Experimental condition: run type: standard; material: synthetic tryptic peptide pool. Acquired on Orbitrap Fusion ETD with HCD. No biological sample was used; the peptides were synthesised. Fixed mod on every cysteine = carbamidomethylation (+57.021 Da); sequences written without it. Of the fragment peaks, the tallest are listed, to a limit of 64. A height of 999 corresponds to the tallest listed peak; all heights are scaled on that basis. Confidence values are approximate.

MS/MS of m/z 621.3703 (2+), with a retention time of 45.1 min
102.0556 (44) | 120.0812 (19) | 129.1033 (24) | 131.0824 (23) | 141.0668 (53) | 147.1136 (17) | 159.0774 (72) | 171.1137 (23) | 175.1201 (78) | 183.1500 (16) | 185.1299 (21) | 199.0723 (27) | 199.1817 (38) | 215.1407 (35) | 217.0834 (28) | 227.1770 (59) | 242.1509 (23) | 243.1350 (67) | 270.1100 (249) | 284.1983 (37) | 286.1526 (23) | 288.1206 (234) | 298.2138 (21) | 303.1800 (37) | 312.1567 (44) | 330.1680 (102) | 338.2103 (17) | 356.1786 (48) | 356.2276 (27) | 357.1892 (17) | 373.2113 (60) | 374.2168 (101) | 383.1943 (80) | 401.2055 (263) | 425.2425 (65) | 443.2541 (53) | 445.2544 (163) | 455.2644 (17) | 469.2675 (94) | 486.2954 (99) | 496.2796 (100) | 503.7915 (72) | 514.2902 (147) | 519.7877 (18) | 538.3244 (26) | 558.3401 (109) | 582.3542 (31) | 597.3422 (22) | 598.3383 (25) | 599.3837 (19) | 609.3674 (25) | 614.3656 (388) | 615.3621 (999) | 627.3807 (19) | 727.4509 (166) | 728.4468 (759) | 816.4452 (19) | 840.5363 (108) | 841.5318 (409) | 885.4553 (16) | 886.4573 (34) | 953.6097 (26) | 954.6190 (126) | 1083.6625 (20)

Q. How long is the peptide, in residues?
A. 12 residues in total.

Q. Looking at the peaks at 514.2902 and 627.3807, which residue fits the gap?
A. Observed 113.0905, residue mass 113.0841, matched to leucine or isoleucine (L/I).

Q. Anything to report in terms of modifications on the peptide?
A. The answer is no.

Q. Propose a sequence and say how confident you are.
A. {"ASELLLGLAAQR": 0.99}

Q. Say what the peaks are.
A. 175.1201 y1, 303.1800 y2, 374.2168 y3, 445.2544 y4, 558.3401 y5, 615.3621 y6, 728.4468 y7, 841.5318 y8, 954.6190 y9, 1083.6625 y10, 159.0774 b2, 288.1206 b3, 401.2055 b4, 514.2902 b5, 627.3807 b6, 286.1526 y2-NH3, 357.1892 y3-NH3, 598.3383 y6-NH3, 141.0668 b2-H2O, 270.1100 b3-H2O, 383.1943 b4-H2O, 496.2796 b5-H2O, 609.3674 b6-H2O, 131.0824 a2, 373.2113 a4, 486.2954 a5, 599.3837 a6, 171.1137 LG internal, 185.1299 LA internal, 199.0723 SE-H2O internal, 199.1817 LL-CO internal, 215.1407 EL-CO internal, 217.0834 SE internal, 227.1770 LL internal, 242.1509 GLA internal, 243.1350 EL internal, 284.1983 LLG internal, 312.1567 SEL-H2O internal, 330.1680 SEL internal, 443.2541 SELL internal, 102.0556 Imm-E